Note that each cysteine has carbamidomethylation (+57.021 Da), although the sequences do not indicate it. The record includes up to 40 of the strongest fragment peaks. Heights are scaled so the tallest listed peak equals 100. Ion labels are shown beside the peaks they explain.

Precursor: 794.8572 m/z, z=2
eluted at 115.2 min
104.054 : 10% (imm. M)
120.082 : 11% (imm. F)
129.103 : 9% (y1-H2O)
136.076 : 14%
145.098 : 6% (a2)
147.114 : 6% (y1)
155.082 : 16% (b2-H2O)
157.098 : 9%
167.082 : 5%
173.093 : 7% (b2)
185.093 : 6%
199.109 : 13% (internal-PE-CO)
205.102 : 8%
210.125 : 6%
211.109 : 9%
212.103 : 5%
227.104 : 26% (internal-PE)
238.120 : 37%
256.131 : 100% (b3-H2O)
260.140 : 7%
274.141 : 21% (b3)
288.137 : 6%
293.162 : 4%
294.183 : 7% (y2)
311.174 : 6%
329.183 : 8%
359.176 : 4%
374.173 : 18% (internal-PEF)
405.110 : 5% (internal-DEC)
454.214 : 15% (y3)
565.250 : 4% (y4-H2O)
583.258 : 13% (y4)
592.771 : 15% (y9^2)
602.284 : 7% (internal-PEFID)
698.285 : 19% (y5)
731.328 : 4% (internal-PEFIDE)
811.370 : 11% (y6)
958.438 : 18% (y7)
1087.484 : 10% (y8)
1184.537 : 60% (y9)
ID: ATTMPEFIDECFK (0.99)
Modifications: only the fixed ones; Molecular formula: C70H105N15O23S2; Monoisotopic mass: 1587.6949 Da; Error: +3.1 ppm; Cleavages seen: 11 of 12; Protein's organism: Candida albicans; Observed mass: 1587.700 Da; Residues whose order the peaks leave open: A1-T2

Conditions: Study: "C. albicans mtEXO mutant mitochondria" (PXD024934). The specimen is from Candida albicans. Sample conditions: material: isolated mitochondria; extract: FASP trypsin digest. Digestion enzyme: trypsin. Acquisition details: instrument LTQ Orbitrap Elite, fragmentation HCD.